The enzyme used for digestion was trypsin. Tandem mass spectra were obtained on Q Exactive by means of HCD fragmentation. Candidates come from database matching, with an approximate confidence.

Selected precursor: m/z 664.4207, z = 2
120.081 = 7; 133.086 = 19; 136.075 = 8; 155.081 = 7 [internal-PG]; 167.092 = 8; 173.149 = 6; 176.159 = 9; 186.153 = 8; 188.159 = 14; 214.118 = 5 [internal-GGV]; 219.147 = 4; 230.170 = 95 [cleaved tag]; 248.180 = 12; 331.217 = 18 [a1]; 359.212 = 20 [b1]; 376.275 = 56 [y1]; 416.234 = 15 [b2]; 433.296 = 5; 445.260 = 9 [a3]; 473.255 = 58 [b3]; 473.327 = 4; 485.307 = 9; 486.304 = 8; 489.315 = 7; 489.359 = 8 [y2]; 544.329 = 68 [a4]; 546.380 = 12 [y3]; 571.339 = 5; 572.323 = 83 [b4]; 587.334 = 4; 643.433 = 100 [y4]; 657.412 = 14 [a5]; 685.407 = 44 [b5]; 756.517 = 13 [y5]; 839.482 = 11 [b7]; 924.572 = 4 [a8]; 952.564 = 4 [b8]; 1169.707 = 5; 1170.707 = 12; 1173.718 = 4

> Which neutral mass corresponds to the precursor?
By the relation M = (m/z − 1.00728) × 2, M is 1326.827 Da.

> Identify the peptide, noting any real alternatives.
[TMT6plex]-EGGVLPGIK[TMT6plex] (very high, 99%)

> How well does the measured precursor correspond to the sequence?
The calculated value is m/z 664.4211, and the resulting error is -0.6 ppm.

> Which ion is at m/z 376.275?
The peak at m/z 376.275 is assigned to y1, which represents the last residue (K), charge 1+.

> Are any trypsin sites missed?
Zero missed sites.